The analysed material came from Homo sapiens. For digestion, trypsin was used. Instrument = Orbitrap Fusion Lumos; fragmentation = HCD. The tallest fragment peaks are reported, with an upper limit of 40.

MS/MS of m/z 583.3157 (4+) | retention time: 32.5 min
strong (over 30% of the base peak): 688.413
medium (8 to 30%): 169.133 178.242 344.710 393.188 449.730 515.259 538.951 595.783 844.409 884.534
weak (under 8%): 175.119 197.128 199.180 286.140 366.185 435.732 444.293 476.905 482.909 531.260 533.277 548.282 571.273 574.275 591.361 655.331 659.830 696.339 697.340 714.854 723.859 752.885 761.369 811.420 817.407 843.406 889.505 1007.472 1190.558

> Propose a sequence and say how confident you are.
HPQAHVDIYEKQPVPFGLVR (secure, 99%)

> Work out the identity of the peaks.
169.133 = internal-PV-CO | 175.119 = y1 | 197.128 = internal-PV | 286.140 = b5^2+ | 344.710 = y6^2+ | 393.188 = b7^2+ | 444.293 = y4 | 449.730 = b8^2+ | 482.909 = b12^3+ | 515.259 = b13^3+ | 531.260 = b9^2+ | 548.282 = b14^3+ | 571.273 = b5 | 591.361 = y5 | 595.783 = b10^2+ | 659.830 = b11^2+ | 688.413 = y6 | 714.854 = b12-H2O^2+ | 723.859 = b12^2+ | 884.534 = y8 | 1190.558 = b10

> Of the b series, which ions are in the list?
b5, b7, b8, b9, b10, b11, b12, b13 and b14.